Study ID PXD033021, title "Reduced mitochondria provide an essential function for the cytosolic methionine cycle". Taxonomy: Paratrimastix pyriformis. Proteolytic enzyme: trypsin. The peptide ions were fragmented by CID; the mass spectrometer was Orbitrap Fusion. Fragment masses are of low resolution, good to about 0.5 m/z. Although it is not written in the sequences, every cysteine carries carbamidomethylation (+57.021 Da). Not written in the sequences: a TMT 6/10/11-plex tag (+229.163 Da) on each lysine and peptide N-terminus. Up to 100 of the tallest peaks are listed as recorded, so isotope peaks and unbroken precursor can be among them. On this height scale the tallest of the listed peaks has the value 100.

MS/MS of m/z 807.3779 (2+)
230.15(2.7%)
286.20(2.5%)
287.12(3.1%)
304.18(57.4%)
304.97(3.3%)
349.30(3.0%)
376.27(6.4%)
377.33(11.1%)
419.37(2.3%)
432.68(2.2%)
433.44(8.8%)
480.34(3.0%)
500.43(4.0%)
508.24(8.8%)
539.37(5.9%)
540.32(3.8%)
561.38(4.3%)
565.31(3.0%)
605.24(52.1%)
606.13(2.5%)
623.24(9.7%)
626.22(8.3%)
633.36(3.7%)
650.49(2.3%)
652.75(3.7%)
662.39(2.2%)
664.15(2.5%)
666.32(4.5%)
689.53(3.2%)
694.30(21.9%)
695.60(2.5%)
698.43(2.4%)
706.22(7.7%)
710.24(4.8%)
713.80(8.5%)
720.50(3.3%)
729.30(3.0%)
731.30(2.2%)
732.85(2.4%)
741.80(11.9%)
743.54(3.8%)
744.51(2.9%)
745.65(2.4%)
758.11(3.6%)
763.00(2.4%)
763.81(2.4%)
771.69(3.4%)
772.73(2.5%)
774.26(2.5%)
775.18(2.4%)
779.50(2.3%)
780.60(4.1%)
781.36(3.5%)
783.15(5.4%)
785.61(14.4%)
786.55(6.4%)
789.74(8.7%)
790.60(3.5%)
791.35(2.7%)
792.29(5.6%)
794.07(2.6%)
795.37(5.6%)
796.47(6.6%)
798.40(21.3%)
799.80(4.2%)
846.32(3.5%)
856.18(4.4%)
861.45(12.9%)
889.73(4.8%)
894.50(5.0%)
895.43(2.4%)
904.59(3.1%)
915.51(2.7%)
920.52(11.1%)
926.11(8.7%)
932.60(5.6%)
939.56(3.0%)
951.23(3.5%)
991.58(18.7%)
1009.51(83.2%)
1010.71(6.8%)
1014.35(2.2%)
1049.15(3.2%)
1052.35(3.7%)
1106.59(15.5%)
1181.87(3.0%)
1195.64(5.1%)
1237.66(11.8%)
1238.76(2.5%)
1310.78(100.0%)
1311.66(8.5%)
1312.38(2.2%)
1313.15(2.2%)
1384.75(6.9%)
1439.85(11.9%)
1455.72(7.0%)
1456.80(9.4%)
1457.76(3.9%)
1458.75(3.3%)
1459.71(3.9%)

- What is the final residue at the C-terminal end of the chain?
  R = arginine.

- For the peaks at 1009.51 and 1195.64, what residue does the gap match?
  The two peaks differ by 186.13; this matches tryptophan (W), residue mass 186.08.

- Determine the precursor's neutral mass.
  Evaluating 2 × (m/z − 1.00728) gives 1612.741 Da.

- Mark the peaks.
  286.20: y2-18
304.18: y2
349.30: a1
377.33: b1
419.37: y3
480.34: a2
508.24: b2
565.31: b3
605.24: y4
606.13: y4 M+1
694.30: b4
720.50: y5
798.40: parent-18^2+
894.50: b6
895.43: b6 M+1
920.52: y7
991.58: b7-18
1009.51: b7
1010.71: b7 M+1
1106.59: y9
1195.64: b8
1237.66: y10
1238.76: y10 M+1
1310.78: b9
1311.66: b9 M+1
1439.85: b10

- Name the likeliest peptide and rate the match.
  FMGELSDWDER
Reliability: confident

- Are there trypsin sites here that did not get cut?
  No missed sites.

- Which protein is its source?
  Hect e3 ubiquitin (PAPYR_3196, A0ABQ8UT78), residues 399 to 409.

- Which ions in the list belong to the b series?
  b1, b2, b3, b4, b6, b7, b8, b9 and b10.

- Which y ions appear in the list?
  y2, y3, y4, y5, y7, y9 and y10.